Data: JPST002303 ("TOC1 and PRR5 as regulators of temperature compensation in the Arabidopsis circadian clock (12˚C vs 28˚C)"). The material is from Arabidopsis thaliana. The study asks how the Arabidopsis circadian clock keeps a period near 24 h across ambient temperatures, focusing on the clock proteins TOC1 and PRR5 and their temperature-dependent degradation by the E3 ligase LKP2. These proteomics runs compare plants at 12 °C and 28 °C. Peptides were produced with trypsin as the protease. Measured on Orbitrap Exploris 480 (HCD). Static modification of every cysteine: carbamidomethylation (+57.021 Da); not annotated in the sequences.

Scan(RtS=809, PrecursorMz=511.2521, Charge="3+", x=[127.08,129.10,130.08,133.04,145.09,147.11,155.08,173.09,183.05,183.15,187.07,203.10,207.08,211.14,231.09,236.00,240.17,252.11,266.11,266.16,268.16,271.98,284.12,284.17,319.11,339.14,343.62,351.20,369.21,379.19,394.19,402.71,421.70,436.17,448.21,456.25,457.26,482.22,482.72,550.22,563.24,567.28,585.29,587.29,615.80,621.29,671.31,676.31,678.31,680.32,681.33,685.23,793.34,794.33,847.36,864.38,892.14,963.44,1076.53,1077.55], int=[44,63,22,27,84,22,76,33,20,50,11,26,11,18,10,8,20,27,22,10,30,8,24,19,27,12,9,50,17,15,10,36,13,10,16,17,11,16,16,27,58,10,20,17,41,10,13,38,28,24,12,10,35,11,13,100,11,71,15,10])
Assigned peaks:
  147.11 y1 +K
  436.17 y3 +CE
  550.22 y4 +N
  678.31 y5 +K
  793.34 y6 +D
  864.38 y7 +A
  963.44 y8 +V
  482.22 y8++
  1076.53 y9 +I
  587.29 y10++ +P
  615.80 y11++ +G
  680.32 y12++ +E
  173.09 b2 +AT
  129.10 y1-H2O
  130.08 y1-NH3
  155.08 b2-H2O
  284.12 b3-H2O
  145.09 a2
  183.15 int(PI-CO)
  187.07 int(EG)
  203.10 int(TE-CO)
  211.14 int(PI)
  231.09 int(TE)
  268.16 int(GPI)
  133.04 imm C(cam)
  482.72 y8++ iso1
Rank 1: ATEGPIVADKNCEK
Assignment confidence: 0.99
Lower-ranked matches: none found
Modified residues: only the fixed ones
Share of listed intensity explained: 58%
Bond coverage: 11 of 13
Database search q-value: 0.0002
Observed mass: 1530.734 Da
Stretches of unproven order: A1-T2, C12-E13